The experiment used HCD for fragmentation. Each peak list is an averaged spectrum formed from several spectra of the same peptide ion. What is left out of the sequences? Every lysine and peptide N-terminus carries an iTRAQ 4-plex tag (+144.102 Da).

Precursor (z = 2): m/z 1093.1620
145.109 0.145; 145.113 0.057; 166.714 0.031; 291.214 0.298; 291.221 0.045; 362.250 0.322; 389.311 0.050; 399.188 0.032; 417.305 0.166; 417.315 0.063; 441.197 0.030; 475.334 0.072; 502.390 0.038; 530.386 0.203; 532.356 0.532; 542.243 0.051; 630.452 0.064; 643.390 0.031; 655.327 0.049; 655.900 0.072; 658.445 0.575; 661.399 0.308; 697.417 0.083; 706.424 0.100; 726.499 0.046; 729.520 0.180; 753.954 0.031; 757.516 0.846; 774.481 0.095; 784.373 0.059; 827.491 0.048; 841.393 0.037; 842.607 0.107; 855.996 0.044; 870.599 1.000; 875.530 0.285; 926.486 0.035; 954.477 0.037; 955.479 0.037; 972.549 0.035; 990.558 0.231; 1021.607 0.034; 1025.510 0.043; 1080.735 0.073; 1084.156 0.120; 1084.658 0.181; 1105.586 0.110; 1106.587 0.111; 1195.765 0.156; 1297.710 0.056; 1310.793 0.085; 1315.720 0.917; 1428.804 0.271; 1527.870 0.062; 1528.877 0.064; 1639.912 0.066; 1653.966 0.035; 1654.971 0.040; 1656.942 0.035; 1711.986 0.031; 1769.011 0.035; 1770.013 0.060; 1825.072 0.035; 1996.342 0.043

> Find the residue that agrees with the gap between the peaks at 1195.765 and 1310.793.
The interval measures 115.028 and matches aspartate (D), residue mass 115.027.

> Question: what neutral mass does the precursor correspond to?
By the relation M = (m/z − 1.00728) × 2, M is 2184.309 Da.

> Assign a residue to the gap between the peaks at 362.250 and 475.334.
The gap equals 113.084 and corresponds to leucine or isoleucine (L/I), which has a residue mass of 113.084.

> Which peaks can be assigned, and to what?
291.21 y1 +K
362.25 y2 +A
475.33 y3 +L
532.36 y4 +G
661.40 y5 +E
774.48 y6 +I
875.53 y7 +T
990.56 y8 +D
1105.59 y9 +D
1315.72 y11 +PI
1428.80 y12 +L
1527.87 y13 +V
1769.01 y15 +IQ
417.31 b1 +K
530.39 b2 +I
658.45 b3 +Q
757.52 b4 +V
870.60 b5 +L
1080.74 b7 +PI
1195.77 b8 +D
1310.79 b9 +D
655.90 b9++
706.42 b10++ +T
1653.97 b12 +IE
827.49 b12++
856.00 b13++ +G
643.39 y5-H2O
972.55 y8-H2O
1297.71 y11-H2O
697.42 b10-H2O++
753.95 b11-H2O++
389.31 a1
502.39 a2
630.45 a3
729.52 a4
842.61 a5
1084.16 parent-H2O++
1084.66 parent-NH3++
441.20 internal PIDD
542.24 internal PIDDT
655.33 internal PIDDTI
145.11 whole tag
1106.59 y9 M+1
1528.88 y13 M+1
1654.97 b12 M+1
1770.01 y15 M+1

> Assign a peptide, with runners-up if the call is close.
#1 KIQVLPIDDTIEGLAK: 0.99

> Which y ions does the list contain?
y1, y2, y3, y4, y5, y6, y7, y8, y9, y11, y12, y13 and y15.